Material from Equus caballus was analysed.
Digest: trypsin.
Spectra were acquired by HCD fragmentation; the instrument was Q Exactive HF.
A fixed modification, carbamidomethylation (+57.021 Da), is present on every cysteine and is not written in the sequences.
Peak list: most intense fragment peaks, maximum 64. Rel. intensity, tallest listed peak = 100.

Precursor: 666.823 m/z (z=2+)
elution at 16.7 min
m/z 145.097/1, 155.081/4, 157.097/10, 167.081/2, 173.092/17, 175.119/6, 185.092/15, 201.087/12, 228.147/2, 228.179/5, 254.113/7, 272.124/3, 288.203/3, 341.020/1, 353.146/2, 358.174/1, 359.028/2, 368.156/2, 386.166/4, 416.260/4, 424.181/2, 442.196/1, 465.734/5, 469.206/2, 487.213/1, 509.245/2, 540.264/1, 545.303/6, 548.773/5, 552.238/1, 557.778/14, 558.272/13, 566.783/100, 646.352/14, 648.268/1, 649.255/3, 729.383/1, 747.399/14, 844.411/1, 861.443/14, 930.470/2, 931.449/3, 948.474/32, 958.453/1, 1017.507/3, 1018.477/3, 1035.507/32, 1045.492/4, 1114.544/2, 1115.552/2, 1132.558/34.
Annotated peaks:
m/z 175.119: y1
m/z 288.203: y2
m/z 416.260: y3
m/z 545.303: y4
m/z 646.352: y5
m/z 747.399: y6
m/z 861.443: y7
m/z 948.474: y8
m/z 1035.507: y9
m/z 1132.558: y10
m/z 566.783: y10++
m/z 201.087: b2
m/z 729.383: y6-H2O
m/z 844.411: y7-NH3
m/z 930.470: y8-H2O
m/z 931.449: y8-NH3
m/z 465.734: y8-H2O++
m/z 1018.477: y9-NH3
m/z 1114.544: y10-H2O
m/z 557.778: y10-H2O++
m/z 558.272: y10-NH3++
m/z 173.092: a2
m/z 157.097: int. PS-CO
m/z 167.081: int. PS-H2O
m/z 185.092: int. PS
m/z 254.113: int. PSS-H2O
m/z 272.124: int. PSS
m/z 386.166: int. PSSN
m/z 487.213: int. PSSNT
m/z 1115.552: y10-H2O M+1
Best candidate: AEPSSNTTEQIR
Probability: 99%
Theoretical neutral mass: 1331.6317 Da; Bond coverage: 10 of 11; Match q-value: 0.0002; Protein: Superoxide dismutase [Cu-Zn] (SOD3, A0A9L0SUY6); Measured neutral mass: 1331.631 Da